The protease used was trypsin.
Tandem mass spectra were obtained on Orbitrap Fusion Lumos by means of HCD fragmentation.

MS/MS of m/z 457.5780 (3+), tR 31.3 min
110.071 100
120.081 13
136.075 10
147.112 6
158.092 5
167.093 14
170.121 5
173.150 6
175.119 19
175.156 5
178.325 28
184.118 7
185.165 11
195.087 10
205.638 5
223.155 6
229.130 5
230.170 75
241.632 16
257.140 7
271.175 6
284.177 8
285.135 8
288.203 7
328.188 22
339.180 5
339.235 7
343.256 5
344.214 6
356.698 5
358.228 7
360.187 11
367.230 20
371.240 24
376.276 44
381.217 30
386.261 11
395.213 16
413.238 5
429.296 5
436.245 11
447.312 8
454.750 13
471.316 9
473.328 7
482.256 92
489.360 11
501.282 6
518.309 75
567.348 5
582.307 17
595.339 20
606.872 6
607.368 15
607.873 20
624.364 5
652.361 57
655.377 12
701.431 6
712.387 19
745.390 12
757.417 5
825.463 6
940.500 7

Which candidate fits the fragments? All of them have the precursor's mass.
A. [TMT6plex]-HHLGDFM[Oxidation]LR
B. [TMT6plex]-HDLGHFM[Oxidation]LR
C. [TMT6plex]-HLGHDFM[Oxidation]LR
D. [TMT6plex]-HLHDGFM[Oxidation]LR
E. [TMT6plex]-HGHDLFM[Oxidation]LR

Option B, [TMT6plex]-HDLGHFM[Oxidation]LR. Number of matched b and y ions: 6 for A, 11 for B, 6 for C, 6 for D and 6 for E.

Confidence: 0.99
Marked peaks:
mz,ion
110.071,imm. H
120.081,imm. F
158.092,y1-NH3
175.119,y1
184.118,b1++
230.170,intact tag
241.632,b2++
271.175,y2-NH3
288.203,y2
328.188,y5-CH4SO++
339.235,a1
360.187,y5++
367.230,b1
371.240,y3-CH4SO
395.213,b5++
436.245,p-CH4SO+++
482.256,b2
518.309,y4-CH4SO
567.348,a3
582.307,y4
595.339,b3
624.364,a4
652.361,b4
712.387,y6-CH4SO
940.500,y8-CH4SO